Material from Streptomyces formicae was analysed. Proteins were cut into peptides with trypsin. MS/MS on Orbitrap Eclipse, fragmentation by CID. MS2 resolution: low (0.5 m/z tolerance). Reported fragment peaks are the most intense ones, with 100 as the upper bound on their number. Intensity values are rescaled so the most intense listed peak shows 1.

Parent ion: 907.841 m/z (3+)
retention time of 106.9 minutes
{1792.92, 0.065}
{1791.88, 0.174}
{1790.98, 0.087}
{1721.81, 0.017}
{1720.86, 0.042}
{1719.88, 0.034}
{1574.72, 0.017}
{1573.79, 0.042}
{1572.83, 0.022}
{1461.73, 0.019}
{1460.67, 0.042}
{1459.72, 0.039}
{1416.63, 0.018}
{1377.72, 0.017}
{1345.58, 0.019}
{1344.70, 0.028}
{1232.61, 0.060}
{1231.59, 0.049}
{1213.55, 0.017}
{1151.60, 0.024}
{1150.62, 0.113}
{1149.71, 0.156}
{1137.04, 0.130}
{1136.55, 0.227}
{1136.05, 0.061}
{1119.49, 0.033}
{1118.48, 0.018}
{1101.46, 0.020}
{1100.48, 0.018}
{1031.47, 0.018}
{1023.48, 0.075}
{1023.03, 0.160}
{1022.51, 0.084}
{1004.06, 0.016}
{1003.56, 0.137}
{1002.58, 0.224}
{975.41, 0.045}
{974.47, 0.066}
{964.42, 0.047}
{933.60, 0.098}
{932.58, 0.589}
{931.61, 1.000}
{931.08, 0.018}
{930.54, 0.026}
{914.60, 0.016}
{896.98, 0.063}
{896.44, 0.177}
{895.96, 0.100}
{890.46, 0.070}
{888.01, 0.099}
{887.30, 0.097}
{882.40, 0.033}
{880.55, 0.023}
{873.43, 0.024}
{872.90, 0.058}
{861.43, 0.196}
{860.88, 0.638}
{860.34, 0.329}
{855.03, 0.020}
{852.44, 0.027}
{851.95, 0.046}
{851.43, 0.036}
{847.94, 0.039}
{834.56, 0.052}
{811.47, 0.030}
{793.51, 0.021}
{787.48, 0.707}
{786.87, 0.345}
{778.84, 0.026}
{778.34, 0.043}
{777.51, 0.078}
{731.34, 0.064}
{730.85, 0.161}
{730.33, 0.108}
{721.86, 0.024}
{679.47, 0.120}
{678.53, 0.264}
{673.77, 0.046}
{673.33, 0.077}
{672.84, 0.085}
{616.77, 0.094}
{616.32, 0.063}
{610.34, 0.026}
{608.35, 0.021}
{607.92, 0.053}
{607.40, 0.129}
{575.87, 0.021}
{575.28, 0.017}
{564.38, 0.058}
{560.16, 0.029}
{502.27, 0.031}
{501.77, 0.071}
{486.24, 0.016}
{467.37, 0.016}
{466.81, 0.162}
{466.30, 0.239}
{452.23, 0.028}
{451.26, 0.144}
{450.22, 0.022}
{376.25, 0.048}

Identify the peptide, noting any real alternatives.
[TMTpro]-ASFSNYGSILDIFAPGVNIK[TMTpro]
Confidence in the match: 99%

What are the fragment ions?
- y1, 451.26
- y2, 564.38
- y3, 678.53
- y4, 777.51
- y5, 834.56
- y6, 931.61
- y6²⁺, 466.30
- y7, 1002.58
- y8, 1149.71
- y10, 1377.72
- b1, 376.25
- b3, 610.34
- b5, 811.47
- b6, 974.47
- b7, 1031.47
- b9, 1231.59
- b10, 1344.70
- b10²⁺, 672.84
- b11, 1459.72
- b11²⁺, 730.85
- b12, 1572.83
- b12²⁺, 786.87
- b13, 1719.88
- b13²⁺, 860.88
- b14, 1790.98
- b14²⁺, 896.44
- b17²⁺, 1023.03
- b19²⁺, 1136.55
- b8-NH3, 1101.46
- b14-H2O²⁺, 887.30
- y1 iso1, 452.23
- y3 iso1, 679.47
- y4 iso1, 778.34
- y6 iso1, 932.58
- b6 iso1, 975.41
- y7 iso1, 1003.56
- y8 iso1, 1150.62
- b10 iso1, 1345.58
- b11 iso1, 1460.67
- b13 iso1, 1720.86

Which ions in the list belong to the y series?
y1, y2, y3, y4, y5, y6, y7, y8 and y10.

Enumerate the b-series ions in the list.
b1, b3, b5, b6, b7, b9, b10, b11, b12, b13, b14, b17 and b19.

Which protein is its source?
Alkaline serine exoprotease A (KY5_1576, A0A291Q560), residues 315 to 334.

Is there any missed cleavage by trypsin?
Missed cleavages: none.